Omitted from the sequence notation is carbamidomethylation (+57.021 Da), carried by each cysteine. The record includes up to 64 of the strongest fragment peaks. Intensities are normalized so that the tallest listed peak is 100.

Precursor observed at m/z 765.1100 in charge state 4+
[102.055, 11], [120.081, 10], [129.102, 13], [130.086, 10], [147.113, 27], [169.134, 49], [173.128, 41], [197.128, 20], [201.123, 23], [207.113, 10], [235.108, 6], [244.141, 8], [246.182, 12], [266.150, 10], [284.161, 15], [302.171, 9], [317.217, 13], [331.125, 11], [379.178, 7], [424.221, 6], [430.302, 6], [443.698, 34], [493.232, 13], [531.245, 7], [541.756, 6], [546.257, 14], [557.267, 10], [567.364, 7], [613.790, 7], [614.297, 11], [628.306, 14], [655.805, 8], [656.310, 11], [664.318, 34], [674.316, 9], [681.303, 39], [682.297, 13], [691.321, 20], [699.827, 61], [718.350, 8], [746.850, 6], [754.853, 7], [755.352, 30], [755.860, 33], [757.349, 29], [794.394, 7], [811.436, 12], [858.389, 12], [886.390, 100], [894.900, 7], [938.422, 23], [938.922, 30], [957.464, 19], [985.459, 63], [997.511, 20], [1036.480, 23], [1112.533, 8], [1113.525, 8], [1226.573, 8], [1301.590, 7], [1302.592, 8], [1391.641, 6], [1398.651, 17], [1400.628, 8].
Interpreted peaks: 102.055 Imm-E | 120.081 Imm-F | 129.102 y1-H2O | 130.086 y1-NH3 | 147.113 y1 | 169.134 int. VP-CO | 197.128 int. VP | 207.113 int. SF-CO | 235.108 int. SF | 244.141 b2 | 266.150 int. PVS-H2O | 284.161 int. PVS | 379.178 b7^2 | 424.221 y3 | 443.698 b8^2 | 493.232 b9^2 | 541.756 b10^2 | 546.257 int. PVSFD | 557.267 b5 | 628.306 b6 | 674.316 int. PVSFDQ | 681.303 y5 | 691.321 y18^3 | 699.827 y12^2 | 754.853 y13-H2O^2 | 755.352 y13-H2O^2 M+1 | 755.860 y13-H2O^2 M+2 | 757.349 b7 | 794.394 y6 | 858.389 a8 | 886.390 b8 | 894.900 y15^2 | 938.422 y16^2 | 938.922 y16^2 M+1 | 957.464 a9 | 985.459 b9 | 1036.480 y18^2 | 1301.590 y11 | 1302.592 y11 M+1 | 1398.651 y12
Best candidate: SRPSEAEEVPVSFDQPPEGSHLPCYNK picked at isotope +1
Confidence in the match: 90%
Also possible: none close
Share of listed intensity explained: 74%; Source protein: CapZ-interacting protein (RCSD1, Q6JBY9); Observed mass: 3056.411 Da (M+1 peak); Residues the ladder does not order: S1-R2, P3-E5, F13-Q15, P17-H21, P23-C24, Y25-N26

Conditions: Taxon: Homo sapiens. Sample conditions: material: formalin-fixed paraffin-embedded tumor tissue; clinical group: diffuse large B-cell lymphoma; mixed: patient tumor and super-SILAC cell line standard; extract: tryptic peptides, strong anion exchange fractionation. The protease used was trypsin. Fragmentation type: HCD.